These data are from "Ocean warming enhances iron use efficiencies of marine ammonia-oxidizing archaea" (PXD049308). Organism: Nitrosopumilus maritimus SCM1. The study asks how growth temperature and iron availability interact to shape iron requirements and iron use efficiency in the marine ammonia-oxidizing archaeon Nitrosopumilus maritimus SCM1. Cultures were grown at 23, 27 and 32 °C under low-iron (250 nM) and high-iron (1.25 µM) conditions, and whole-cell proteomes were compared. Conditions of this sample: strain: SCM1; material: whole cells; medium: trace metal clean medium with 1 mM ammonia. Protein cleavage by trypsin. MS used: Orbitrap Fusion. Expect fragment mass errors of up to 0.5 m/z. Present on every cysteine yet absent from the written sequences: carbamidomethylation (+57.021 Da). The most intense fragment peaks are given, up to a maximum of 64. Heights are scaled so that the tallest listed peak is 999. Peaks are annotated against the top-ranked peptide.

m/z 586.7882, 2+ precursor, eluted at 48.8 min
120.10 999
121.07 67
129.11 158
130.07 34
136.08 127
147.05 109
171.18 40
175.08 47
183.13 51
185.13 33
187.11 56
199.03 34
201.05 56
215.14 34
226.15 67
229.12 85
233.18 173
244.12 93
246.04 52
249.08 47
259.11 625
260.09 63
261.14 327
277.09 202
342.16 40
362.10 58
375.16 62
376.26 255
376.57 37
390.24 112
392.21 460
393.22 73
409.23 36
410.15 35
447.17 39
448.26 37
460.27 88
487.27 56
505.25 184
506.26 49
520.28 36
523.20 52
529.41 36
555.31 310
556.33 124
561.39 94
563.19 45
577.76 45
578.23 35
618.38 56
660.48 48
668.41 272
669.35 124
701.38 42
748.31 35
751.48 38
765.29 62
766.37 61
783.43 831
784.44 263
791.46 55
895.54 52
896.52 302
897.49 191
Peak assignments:
| m/z | ion |
|---|---|
| 147.05 | y1 +K |
| 261.14 | y2 +N |
| 392.21 | y3 +M |
| 555.31 | y4 +Y |
| 668.41 | y5 +L |
| 783.43 | y6 +D |
| 896.52 | y7 +L |
| 277.09 | b2 +(ac)-SF |
| 390.24 | b3 +L |
| 505.25 | b4 +D |
| 618.38 | b5 +L |
| 129.11 | y1-H2O |
| 244.12 | y2-NH3 |
| 375.16 | y3-NH3 |
| 765.29 | y6-H2O |
| 259.11 | b2-H2O |
| 487.27 | b4-H2O |
| 249.08 | a2 |
| 577.76 | p-H2O++ |
| 120.10 | imm. F |
| 136.08 | imm. Y |
| 393.22 | y3 isotope |
| 506.26 | b4 isotope |
| 556.33 | y4 isotope |
| 669.35 | y5 isotope |
| 784.44 | y6 isotope |
| 897.49 | y7 isotope |
Best hit: (ac)-SFLDLYMNK, probability 99%
Modifications: acetylation on the N-terminus
Theoretical neutral mass: 1171.5583 Da
Precursor error: +3.0 ppm
Matched intensity: 74%
Backbone bonds with an ion: 7 of 8
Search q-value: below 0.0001